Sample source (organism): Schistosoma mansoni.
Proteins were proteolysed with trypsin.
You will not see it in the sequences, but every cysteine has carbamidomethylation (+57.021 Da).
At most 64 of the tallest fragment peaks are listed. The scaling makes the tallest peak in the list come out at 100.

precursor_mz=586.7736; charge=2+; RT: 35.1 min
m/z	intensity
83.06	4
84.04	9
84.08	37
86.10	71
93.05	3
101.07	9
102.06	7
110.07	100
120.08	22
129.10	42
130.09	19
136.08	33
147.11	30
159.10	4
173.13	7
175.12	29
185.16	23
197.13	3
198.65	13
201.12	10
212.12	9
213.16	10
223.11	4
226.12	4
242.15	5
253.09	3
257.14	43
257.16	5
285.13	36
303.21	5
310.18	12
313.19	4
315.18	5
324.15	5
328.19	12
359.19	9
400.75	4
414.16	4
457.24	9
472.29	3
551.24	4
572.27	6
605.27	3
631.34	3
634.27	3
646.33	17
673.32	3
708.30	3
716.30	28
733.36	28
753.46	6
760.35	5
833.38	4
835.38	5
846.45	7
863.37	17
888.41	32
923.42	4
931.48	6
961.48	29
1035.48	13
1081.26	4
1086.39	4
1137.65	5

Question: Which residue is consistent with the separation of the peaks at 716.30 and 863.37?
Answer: gap=147.07; residue=phenylalanine (F); residue mass=147.07

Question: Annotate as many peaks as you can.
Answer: y1 147.11, y2 310.18, y3 457.24, y4 572.27, y5 673.32, y6 760.35, y8 888.41, y9 1035.48, b2 285.13, b7 716.30, b8 863.37, y1-H2O 129.10, y1-NH3 130.09, b3-H2O 324.15, a2 257.14, a8 835.38, immonium K-NH3 84.08, immonium H 110.07, immonium F 120.08, immonium Y 136.08

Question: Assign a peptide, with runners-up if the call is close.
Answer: HFGASTDFYK (99%)